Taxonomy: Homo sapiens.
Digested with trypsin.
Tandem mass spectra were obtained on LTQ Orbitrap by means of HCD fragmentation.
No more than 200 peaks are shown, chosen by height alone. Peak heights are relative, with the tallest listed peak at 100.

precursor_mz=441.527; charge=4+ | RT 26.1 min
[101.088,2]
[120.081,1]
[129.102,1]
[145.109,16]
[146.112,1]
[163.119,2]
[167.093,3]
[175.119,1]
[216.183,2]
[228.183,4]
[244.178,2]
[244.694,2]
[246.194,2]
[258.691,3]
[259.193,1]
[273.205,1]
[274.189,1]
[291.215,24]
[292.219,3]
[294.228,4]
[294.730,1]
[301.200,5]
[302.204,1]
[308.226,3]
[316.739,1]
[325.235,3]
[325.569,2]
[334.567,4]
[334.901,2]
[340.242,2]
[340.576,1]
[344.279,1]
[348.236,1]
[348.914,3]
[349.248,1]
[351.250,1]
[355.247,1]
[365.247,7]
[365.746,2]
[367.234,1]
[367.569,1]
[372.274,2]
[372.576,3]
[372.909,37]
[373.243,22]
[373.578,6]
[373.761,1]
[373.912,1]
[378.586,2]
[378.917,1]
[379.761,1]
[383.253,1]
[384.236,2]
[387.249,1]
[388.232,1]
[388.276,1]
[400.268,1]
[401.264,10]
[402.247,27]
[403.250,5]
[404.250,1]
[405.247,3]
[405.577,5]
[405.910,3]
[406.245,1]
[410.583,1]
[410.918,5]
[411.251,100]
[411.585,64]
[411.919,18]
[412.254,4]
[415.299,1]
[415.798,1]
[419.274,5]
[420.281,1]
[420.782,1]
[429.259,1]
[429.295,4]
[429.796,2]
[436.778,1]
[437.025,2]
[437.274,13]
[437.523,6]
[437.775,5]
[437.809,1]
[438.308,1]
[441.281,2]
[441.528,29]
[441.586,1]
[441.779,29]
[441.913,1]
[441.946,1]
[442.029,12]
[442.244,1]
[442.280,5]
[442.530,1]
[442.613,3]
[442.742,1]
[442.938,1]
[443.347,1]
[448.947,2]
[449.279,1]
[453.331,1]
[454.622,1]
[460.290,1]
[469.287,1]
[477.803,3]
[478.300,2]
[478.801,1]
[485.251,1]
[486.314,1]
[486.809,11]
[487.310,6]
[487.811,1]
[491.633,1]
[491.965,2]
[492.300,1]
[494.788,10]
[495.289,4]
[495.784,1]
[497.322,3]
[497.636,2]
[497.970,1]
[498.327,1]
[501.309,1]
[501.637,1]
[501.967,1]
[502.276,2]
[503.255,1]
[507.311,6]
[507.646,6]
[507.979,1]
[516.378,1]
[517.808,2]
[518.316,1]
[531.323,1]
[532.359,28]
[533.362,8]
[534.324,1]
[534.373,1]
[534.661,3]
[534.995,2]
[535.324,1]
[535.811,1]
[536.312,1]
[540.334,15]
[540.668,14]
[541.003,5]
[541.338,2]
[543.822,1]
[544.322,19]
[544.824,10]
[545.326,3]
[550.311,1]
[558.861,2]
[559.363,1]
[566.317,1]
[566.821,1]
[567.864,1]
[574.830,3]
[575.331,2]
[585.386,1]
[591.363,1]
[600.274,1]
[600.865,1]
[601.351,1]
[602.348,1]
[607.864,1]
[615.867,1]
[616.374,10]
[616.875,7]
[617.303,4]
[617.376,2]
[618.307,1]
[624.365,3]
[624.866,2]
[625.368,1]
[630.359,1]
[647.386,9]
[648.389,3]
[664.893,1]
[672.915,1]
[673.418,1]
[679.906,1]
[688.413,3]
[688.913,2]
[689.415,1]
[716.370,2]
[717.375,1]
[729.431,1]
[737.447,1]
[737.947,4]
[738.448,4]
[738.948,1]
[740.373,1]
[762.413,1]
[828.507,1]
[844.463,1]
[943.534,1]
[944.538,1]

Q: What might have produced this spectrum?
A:
- [+144.1021]-VK[+144.1021]VNK[+144.1021]DDIQK[+144.1021] (confidence 99%)

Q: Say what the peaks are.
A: whole tag at 145.109, whole tag isotope at 146.112, a(1) at 216.183, b(1) at 244.178, b(2) 2+ at 258.691, b(2) 2+ isotope at 259.193, y(1)-H2O at 273.205, y(1)-NH3 at 274.189, y(1) at 291.215, y(1) isotope at 292.219, b(3) 2+ at 308.226, b(5) 3+ at 334.567, b(5) 3+ isotope at 334.901, int(K[+144.1021]V-CO) at 344.279, b(4) 2+ at 365.247, b(4) 2+ isotope at 365.746, int(K[+144.1021]V) at 372.274, b(6) 3+ at 372.909, b(6) 3+ isotope at 373.243, b(6) 3+ 2nd isotope at 373.578, b(6) 3+ 3rd isotope at 373.912, int(NK[+144.1021]) at 387.249, int(K[+144.1021]D) at 388.232, y(2)-H2O at 401.264, y(2)-NH3 at 402.247, y(2)-NH3 isotope at 403.250, y(2)-NH3 2nd isotope at 404.250, b(7) 3+ at 411.251, b(7) 3+ isotope at 411.585, b(7) 3+ 2nd isotope at 411.919, b(7) 3+ 3rd isotope at 412.254, y(2) at 419.274, y(2) isotope at 420.281, p-H2O 4+ at 437.025, p-NH3 4+ at 437.274, p-NH3 4+ isotope at 437.523, p-NH3 4+ 2nd isotope at 437.775, p 4+ at 441.528, p 4+ isotope at 441.779, p 4+ 2nd isotope at 442.029, p 4+ 3rd isotope at 442.280, b(8) 3+ at 448.947, b(8) 3+ isotope at 449.279, int(K[+144.1021]VN) at 486.314, b(9) 3+ at 491.633, b(9) 3+ isotope at 491.965, b(9) 3+ 2nd isotope at 492.300, int(NK[+144.1021]D) at 502.276, y(9) 3+ at 507.311, y(9) 3+ isotope at 507.646, y(9) 3+ 2nd isotope at 507.979, b(2) at 516.378, y(6) 2+ at 517.808, y(3) at 532.359, y(3) isotope at 533.362, b(6) 2+ at 558.861, b(6) 2+ isotope at 559.363, y(7)-NH3 2+ at 566.317, y(7)-NH3 2+ isotope at 566.821, y(7) 2+ at 574.830, y(7) 2+ isotope at 575.331, b(7)-NH3 2+ at 607.864, b(7) 2+ at 616.374, b(7) 2+ isotope at 616.875, int(NK[+144.1021]DD) at 617.303, b(7) 2+ 2nd isotope at 617.376, int(NK[+144.1021]DD) isotope at 618.307, y(8) 2+ at 624.365, y(8) 2+ isotope at 624.866, y(8) 2+ 2nd isotope at 625.368, y(4)-NH3 at 630.359, y(4) at 647.386, y(4) isotope at 648.389, b(8) 2+ at 672.915, b(8) 2+ isotope at 673.418, y(5) at 762.413

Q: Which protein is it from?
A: Myosin-9 (MYH9, P35579), residues 65 to 74.

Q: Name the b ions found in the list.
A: b1, b2, b3, b4, b5, b6, b7, b8 and b9.

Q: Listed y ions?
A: y1, y2, y3, y4, y5, y6, y7, y8 and y9.